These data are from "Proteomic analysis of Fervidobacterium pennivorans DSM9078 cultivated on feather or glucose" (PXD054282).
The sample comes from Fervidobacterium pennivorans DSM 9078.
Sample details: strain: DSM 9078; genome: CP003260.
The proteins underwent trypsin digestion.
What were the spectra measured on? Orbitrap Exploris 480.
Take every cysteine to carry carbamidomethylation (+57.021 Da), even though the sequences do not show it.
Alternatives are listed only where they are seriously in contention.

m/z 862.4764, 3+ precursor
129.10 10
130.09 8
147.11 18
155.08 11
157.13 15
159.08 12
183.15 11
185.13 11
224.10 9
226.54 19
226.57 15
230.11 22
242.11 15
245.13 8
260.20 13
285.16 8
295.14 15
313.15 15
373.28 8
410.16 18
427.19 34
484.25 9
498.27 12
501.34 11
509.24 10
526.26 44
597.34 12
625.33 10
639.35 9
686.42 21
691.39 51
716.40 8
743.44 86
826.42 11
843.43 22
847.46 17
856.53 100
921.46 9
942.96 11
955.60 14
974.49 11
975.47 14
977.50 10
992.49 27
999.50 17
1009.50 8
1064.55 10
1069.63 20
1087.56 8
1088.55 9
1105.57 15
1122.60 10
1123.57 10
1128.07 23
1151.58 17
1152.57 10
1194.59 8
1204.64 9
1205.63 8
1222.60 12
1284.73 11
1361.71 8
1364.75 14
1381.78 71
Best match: ALNGGFTTVMIVPGSANVIGGQGAIIK
ID confidence: almost certain, 99%
Mods: none
Chemical formula: C115H193N31O34S
Calculated monoisotopic mass: 2584.4047 Da
Precursor mass error: +1.0 ppm
Cleavages seen: 14 of 26
Protein: Amidohydrolase, imidazolonepropionase (Ferpe_0662, H9UB97)
Organism: Fervidobacterium pennivorans
Ions assigned: y1 147.11, y2 260.20, y3 373.28, y5 501.34, y7 686.42, y8 743.44, y9 856.53, y10 955.60, y11 1069.63, y14 1284.73, y15 1381.78, y15^2 691.39, b2 185.13, b10 992.49, b11 1105.57, b12 1204.64, y1-H2O 129.10, y1-NH3 130.09, y15-NH3 1364.75, b9-H2O 843.43, b11-H2O 1087.56, b11-NH3 1088.55, a2 157.13, int(PG) 155.08, int(SA) 159.08, int(PGS-H2O) 224.10, int(PGS) 242.11, int(MI) 245.13, int(LNG) 285.16, int(PGSA) 313.15, int(PGSAN) 427.19, int(PGSANV) 526.26